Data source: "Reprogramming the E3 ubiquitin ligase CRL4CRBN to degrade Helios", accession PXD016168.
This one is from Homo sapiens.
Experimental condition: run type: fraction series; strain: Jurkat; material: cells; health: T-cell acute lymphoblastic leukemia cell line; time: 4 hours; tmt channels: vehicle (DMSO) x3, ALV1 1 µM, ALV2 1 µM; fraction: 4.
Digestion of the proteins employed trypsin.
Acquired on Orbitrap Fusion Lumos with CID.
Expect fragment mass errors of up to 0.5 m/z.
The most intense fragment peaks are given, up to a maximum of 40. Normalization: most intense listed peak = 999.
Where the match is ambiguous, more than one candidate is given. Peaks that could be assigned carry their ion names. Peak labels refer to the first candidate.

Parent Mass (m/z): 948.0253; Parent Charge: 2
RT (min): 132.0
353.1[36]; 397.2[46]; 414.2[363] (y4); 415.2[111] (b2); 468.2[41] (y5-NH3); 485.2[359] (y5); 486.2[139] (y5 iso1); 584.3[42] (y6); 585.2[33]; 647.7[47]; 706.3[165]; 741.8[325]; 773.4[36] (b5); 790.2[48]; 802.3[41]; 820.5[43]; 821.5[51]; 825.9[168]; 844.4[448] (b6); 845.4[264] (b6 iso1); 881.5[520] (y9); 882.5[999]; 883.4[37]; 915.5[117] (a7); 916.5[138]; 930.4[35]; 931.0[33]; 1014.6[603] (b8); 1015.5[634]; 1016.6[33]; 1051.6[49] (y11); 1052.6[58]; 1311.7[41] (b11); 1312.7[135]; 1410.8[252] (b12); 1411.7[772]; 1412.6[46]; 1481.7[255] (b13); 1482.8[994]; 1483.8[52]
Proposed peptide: (+229.16)-QGQETAVAPSLVAPALN
Confidence: high, 90%
Other candidates: none
Theoretical neutral mass: 1894.0363 Da
Precursor mass error: -0.1 ppm
Explained intensity: 42%
Bonds covered: 7 of 16
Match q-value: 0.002
Protein: Microtubule-associated protein RP/EB family member 1 (MAPRE1, Q15691)
Organism: Homo sapiens
Order not fixed by the main ion series: Q1-G2, Q3-T5, V7-A8, P9-L11, P14-N17